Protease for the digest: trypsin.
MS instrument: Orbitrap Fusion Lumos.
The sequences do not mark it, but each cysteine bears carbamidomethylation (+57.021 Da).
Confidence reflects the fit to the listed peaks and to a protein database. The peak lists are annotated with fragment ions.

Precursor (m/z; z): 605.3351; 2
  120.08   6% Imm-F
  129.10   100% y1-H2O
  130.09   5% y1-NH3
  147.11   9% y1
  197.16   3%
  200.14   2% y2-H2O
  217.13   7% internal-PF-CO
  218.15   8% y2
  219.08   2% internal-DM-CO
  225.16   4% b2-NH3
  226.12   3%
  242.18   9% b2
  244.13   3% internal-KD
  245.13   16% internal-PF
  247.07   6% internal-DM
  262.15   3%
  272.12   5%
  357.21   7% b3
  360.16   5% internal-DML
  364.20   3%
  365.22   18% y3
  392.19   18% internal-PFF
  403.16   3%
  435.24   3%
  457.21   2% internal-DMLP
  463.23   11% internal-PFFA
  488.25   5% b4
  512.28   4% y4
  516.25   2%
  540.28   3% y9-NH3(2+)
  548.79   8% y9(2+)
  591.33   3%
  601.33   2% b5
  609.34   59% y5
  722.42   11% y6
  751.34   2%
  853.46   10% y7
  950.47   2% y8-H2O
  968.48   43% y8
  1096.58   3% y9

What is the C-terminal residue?
K, that is, lysine.

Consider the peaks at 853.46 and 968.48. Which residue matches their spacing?
It works out to 115.02, which fits aspartate (D) (residue mass 115.03).

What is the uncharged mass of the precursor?
Take the m/z, subtract 1.00728, multiply what remains by 2, and you get 1208.656 Da.

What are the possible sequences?
LKDMLPFFAK
Match confidence: almost certain, 99%

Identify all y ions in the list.
y1, y2, y3, y4, y5, y6, y7, y8 and y9.

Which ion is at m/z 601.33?
For m/z 601.33, the assignment is b5: the first 5 residues (LKDML), charge 1+.

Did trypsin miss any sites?
The number of missed sites is 1: after K2.